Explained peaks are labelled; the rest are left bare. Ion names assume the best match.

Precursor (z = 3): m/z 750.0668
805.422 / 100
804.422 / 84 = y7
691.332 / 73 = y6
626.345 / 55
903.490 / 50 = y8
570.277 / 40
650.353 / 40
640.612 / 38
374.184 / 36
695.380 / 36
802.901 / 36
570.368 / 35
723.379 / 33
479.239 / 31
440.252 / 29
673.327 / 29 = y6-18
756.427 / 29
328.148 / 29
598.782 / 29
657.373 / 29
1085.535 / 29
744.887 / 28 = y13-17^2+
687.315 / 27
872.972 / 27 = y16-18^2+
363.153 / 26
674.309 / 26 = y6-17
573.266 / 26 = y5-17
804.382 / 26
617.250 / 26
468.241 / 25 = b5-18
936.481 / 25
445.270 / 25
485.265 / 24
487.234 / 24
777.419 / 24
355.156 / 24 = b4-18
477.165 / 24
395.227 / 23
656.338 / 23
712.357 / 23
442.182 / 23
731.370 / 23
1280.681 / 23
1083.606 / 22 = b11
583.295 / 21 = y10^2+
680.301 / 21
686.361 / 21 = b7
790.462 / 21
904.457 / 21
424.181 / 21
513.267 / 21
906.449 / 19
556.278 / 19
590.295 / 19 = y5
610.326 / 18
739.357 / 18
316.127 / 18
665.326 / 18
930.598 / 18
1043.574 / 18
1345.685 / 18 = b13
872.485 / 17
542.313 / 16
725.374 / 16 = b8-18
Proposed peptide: DLGSISIGQVIDFVLTNQSNK
Certainty: 0.90
Mods: none | Formula: C98H162N26O34 | Calculated monoisotopic mass: 2247.1747 Da | Share of listed intensity explained: 28% | Neutral mass: 2247.179 Da

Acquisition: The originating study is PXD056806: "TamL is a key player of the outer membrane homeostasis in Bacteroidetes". Taxonomy: Flavobacterium johnsoniae. Conditions of this sample: medium: CYE medium. Digest: trypsin. The peptides were measured on timsTOF Pro.